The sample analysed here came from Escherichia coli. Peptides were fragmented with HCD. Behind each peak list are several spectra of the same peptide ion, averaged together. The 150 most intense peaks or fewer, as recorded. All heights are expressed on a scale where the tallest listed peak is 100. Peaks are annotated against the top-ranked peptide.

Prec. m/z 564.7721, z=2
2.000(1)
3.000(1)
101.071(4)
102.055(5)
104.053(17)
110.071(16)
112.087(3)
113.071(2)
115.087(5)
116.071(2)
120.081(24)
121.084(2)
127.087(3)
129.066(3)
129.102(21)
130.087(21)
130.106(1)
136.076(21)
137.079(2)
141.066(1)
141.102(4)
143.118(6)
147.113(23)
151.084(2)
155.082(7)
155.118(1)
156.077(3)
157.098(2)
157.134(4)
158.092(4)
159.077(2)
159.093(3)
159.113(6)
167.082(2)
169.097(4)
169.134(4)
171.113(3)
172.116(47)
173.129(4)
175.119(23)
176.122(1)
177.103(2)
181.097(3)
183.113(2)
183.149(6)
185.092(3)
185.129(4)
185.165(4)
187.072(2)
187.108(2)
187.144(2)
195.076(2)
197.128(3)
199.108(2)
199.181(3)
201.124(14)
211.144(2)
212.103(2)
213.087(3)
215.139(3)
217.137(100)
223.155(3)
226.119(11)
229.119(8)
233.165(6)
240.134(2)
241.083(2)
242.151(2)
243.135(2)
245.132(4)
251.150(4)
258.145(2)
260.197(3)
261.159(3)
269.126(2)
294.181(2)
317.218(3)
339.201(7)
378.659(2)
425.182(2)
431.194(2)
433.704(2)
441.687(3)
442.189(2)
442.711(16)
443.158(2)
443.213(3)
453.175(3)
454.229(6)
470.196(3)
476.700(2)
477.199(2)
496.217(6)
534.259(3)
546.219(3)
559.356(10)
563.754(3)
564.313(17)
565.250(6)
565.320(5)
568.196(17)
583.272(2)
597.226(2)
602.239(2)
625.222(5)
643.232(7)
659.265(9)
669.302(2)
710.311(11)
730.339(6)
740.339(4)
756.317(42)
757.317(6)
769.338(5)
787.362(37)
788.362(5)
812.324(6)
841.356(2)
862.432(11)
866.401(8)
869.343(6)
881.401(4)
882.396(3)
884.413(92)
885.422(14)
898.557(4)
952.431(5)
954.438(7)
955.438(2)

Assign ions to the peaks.
102.055 E immonium, 104.053 M immonium, 120.081 F immonium, 121.084 F immonium M+1, 127.087 int. PG-CO, 129.102 y1-H2O, 130.087 y1-NH3, 130.106 y1-H2O M+1, 143.118 int. GI-CO, 147.113 y1, 155.082 int. PG, 171.113 int. GI, 183.149 int. IP-CO, 211.144 int. IP, 217.137 a2, 245.132 b2, 260.197 y2, 317.218 y3, 431.194 int. PGFE, 433.704 y8-H2O^2, 442.711 y8^2, 443.213 y8^2 M+1, 454.229 y4, 568.196 int. PGFED[+21.9819], 583.272 y5, 625.222 int. PGFED[+21.9819]G, 730.339 y6, 787.362 y7, 788.362 y7 M+1, 812.324 b7, 841.356 a8, 866.401 y8-H2O, 869.343 b8, 884.413 y8, 885.422 y8 M+1

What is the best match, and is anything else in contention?
- MIPGFEDGIK with a sodium ion in place of a proton (+21.982 Da); the site is not settled (very strong)